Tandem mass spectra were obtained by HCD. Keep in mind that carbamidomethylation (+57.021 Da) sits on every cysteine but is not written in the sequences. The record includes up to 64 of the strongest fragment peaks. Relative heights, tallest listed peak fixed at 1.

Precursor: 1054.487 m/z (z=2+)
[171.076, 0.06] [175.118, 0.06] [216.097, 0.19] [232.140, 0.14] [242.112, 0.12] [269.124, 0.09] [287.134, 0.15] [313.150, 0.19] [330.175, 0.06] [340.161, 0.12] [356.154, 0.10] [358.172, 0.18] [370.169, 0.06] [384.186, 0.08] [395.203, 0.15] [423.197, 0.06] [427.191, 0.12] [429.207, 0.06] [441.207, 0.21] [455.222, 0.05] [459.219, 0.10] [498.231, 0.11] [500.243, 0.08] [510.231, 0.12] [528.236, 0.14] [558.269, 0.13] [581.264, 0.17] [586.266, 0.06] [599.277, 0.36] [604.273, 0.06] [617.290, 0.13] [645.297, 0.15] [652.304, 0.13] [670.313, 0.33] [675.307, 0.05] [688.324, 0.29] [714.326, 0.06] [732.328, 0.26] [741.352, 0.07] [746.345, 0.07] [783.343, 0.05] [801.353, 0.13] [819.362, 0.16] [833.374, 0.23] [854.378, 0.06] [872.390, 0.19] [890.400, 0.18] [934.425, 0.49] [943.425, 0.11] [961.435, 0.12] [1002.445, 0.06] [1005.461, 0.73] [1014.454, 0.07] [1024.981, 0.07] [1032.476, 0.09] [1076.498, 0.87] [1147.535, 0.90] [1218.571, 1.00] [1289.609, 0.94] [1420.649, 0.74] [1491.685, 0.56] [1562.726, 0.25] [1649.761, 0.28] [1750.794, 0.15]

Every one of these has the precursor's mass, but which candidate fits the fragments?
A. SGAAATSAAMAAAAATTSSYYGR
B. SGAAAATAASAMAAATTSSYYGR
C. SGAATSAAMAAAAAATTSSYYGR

The answer is A.

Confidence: 99%
Peak labels: y1 (175.118); b3 (216.097); y2 (232.140); b4-H2O (269.124); b4 (287.134); a5 (330.175); b5-H2O (340.161); b5 (358.172); y3 (395.203); b6-H2O (441.207); b6 (459.219); b7-H2O (528.236); y4 (558.269); b8-H2O (599.277); b8 (617.290); y5 (645.297); b9-H2O (670.313); b9 (688.324); y6 (732.328); y15++ (746.345); b10-H2O (801.353); b10 (819.362); y7 (833.374); b11-H2O (872.390); b11 (890.400); y8 (934.425); b12-H2O (943.425); b12 (961.435); y9 (1005.461); b13 (1032.476); y10 (1076.498); y11 (1147.535); y12 (1218.571); y13 (1289.609); y14 (1420.649); y15 (1491.685); y16 (1562.726); y17 (1649.761); y18 (1750.794)